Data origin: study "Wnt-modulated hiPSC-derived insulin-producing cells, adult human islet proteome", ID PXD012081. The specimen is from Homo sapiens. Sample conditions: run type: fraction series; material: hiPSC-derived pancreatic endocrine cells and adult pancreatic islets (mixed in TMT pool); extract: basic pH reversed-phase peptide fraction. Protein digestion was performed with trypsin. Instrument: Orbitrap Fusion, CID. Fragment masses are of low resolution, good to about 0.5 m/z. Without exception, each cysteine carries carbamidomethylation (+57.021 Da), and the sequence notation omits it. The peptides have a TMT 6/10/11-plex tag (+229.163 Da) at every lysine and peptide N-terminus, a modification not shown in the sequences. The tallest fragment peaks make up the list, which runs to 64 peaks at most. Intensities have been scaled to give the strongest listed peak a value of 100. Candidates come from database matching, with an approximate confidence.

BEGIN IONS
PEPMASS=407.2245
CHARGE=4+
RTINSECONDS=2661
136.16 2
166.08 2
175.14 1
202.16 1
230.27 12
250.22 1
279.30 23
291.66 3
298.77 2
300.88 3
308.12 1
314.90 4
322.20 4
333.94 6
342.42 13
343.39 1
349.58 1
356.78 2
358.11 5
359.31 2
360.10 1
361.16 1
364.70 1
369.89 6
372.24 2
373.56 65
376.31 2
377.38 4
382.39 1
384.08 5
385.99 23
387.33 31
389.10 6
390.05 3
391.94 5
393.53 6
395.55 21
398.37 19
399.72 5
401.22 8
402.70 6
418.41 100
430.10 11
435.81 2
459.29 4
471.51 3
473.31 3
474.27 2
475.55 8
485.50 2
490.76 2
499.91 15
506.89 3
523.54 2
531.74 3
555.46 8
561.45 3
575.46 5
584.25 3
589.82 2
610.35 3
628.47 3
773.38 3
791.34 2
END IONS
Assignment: LSPTYPAAHHFR (secure, 99%)
Modifications: only the fixed ones; Chemical formula: C73[13C]4H113N20[15N]O18; Monoisotopic mass: 1624.8677 Da; Matched intensity: 37%; Bonds covered: 6 of 11; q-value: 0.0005; Neutral mass: 1624.869 Da; Residues the ladder does not order: L1-S2, P3-T4, A7-H9, F11-R12
Annotated peaks:
136.16	Imm-Y
230.27	y3++
279.30	y7+++
322.20	y2+
369.89	y6++
418.41	y7++
430.10	b2+
459.29	y3+
499.91	y8++
610.35	b4-H2O+
628.47	b4+
773.38	b5-H2O+